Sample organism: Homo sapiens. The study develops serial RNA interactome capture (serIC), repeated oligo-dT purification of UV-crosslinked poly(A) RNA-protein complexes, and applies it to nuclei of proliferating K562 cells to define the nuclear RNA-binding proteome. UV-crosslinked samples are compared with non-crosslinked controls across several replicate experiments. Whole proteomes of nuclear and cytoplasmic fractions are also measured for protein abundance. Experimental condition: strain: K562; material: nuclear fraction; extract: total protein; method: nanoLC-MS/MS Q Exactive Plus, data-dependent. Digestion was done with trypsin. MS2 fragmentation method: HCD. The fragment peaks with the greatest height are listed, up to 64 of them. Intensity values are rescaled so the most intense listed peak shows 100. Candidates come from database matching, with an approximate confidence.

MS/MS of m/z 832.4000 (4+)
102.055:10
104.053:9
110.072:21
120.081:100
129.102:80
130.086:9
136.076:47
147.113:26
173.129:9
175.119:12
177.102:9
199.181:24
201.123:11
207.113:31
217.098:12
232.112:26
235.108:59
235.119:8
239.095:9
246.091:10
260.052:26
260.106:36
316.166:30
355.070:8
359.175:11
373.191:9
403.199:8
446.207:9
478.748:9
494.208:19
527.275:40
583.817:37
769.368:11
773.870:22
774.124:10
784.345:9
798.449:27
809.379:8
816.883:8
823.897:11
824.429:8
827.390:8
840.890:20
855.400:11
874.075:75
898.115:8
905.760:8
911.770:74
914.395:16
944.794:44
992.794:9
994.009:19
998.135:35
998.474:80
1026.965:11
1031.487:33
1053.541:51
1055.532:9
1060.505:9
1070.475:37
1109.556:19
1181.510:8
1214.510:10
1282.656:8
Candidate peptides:
  FSVC(cam)VLGDQQHC(cam)DEAKAVDIPHMDIEALK isolated at M+1 (fairly confident)
Calculated mass: 3324.5577 Da
Share of listed intensity explained: 64%
Protein match: Large ribosomal subunit protein uL1 (RPL10A, P62906)
Observed mass: 3325.571 Da (M+1 peak)
Order not shown by the fragments: F1-S2, G7-D19, H22-L28
Peak assignments: 102.06 [Imm-E] | 104.05 [Imm-M] | 110.07 [Imm-H] | 120.08 [Imm-F] | 129.10 [y1-H2O] | 130.09 [y1-NH3] | 147.11 [y1] | 207.11 [a2] | 217.10 [b2-H2O] | 232.11 [int(VC(cam)-CO)] | 235.11 [b2] | 235.12 [int(PH)] | 260.11 [int(VC(cam))] | 316.17 [b3-H2O] | 359.18 [int(VC(cam)V)] | 373.19 [int(C(cam)VL)] | 446.21 [int(SVC(cam)V)] | 478.75 [y8^2] | 494.21 [b4] | 527.28 [y9^2] | 583.82 [y10^2] | 874.08 [y23^3] | 911.77 [y24^3] | 944.79 [y25^3] | 998.14 [y26^3] | 998.47 [y26^3 M+1] | 1053.54 [y9]